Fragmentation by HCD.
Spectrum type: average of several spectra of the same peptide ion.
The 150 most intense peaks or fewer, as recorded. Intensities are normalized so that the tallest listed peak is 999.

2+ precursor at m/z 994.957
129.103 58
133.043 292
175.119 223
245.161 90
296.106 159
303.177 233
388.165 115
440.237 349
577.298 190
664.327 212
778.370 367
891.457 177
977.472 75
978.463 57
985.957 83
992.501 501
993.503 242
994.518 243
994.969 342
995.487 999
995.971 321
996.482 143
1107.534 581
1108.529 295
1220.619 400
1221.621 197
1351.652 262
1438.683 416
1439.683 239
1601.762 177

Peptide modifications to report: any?
Yes: carbamidomethylation on C4.

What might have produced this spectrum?
AGVC[+57.0215]YSMLDTINSHHQR
Assignment confidence: confident, 99%

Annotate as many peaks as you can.
| m/z | ion |
|---|---|
| 133.043 | imm. C(cam) |
| 175.119 | y1 |
| 303.177 | y2 |
| 388.165 | b4 |
| 440.237 | y3 |
| 577.298 | y4 |
| 664.327 | y5 |
| 778.370 | y6 |
| 891.457 | y7 |
| 985.957 | parent-H2O(2+) |
| 992.501 | y8 |
| 993.503 | y8+i |
| 994.518 | y8+2i |
| 994.969 | parent(2+) |
| 1107.534 | y9 |
| 1108.529 | y9+i |
| 1220.619 | y10 |
| 1221.621 | y10+i |
| 1351.652 | y11 |
| 1438.683 | y12 |
| 1439.683 | y12+i |
| 1601.762 | y13 |

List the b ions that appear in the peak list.
b4.